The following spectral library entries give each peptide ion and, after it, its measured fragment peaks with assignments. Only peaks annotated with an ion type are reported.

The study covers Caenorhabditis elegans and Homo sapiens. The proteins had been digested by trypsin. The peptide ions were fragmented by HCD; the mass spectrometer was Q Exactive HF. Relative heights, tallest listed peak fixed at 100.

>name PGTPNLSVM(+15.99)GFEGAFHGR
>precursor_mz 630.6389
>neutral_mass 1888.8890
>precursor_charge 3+
# Ion m/z | abundance | ion
155.08 | 78 | b2
175.12 | 29 | y1
228.13 | 13 | a3
232.14 | 38 | y2
256.13 | 38 | b3
322.67 | 11 | y6²⁺
325.19 | 25 | internal PNL
369.20 | 31 | y3
378.18 | 14 | y7-H2O²⁺
412.22 | 13 | internal PNLS
467.23 | 22 | b5
516.26 | 31 | y4
580.30 | 22 | b6
587.31 | 13 | y5
644.33 | 100 | y6
649.34 | 16 | b7-H2O
748.40 | 12 | b8-H2O
755.36 | 18 | y7-H2O
773.37 | 64 | y7
920.44 | 17 | y8
977.46 | 62 | y9
1124.49 | 14 | y10
1246.59 | 13 | b12
$$$$
ID confidence: very strong

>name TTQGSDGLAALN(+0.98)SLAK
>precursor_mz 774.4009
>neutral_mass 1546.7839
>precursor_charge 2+
# Ion m/z | abundance | ion
129.10 | 49 | y1-H2O
130.09 | 63 | y1-NH3
147.11 | 65 | y1
158.09 | 19 | internal QG-CO
171.11 | 17 | internal GL
175.11 | 34 | a2
185.09 | 62 | b2-H2O
185.13 | 16 | internal LA
186.09 | 34 | internal QG
201.12 | 22 | y2-NH3
203.10 | 32 | b2
212.10 | 13 | internal TQ-H2O
218.15 | 46 | y2
229.12 | 15 | internal LN(+0.98)
230.11 | 18 | internal TQ
242.15 | 12 | internal GLA
256.17 | 14 | internal LAA
298.14 | 14 | internal LN(+0.98)S-H2O
313.15 | 25 | b3-H2O
316.15 | 13 | internal LN(+0.98)S
331.23 | 28 | y3
357.18 | 12 | internal DGLA
387.19 | 14 | internal ALN(+0.98)S
388.15 | 12 | internal QGSD
418.27 | 95 | y4
533.29 | 100 | y5
646.38 | 53 | y6
664.35 | 25 | y14-H2O²⁺
717.42 | 60 | y7
788.46 | 74 | y8
958.56 | 40 | y10
1160.61 | 16 | y12
1217.64 | 56 | y13
$$$$
ID confidence: very strong

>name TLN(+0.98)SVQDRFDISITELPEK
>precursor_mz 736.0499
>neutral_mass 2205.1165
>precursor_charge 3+
# Ion m/z | abundance | ion
173.13 | 3 | internal IS-CO
187.14 | 100 | a2
197.13 | 4 | b2-H2O
199.11 | 4 | internal PE-CO
200.14 | 4 | internal VQ-CO
201.12 | 4 | internal IS
215.14 | 20 | b2
227.10 | 8 | internal PE
228.13 | 3 | internal VQ
231.10 | 2 | internal TE
243.13 | 2 | internal EL
258.14 | 4 | y2-H2O
276.16 | 3 | y2
355.20 | 4 | y3-H2O
373.21 | 40 | y3
486.29 | 8 | y4
680.33 | 2 | b12-H2O²⁺
716.39 | 5 | y6
724.40 | 10 | y12²⁺
845.94 | 4 | y14²⁺
938.99 | 5 | y16²⁺
987.49 | 4 | y17-H2O²⁺
996.50 | 21 | y17²⁺
1591.80 | 4 | b14
$$$$
ID confidence: very strong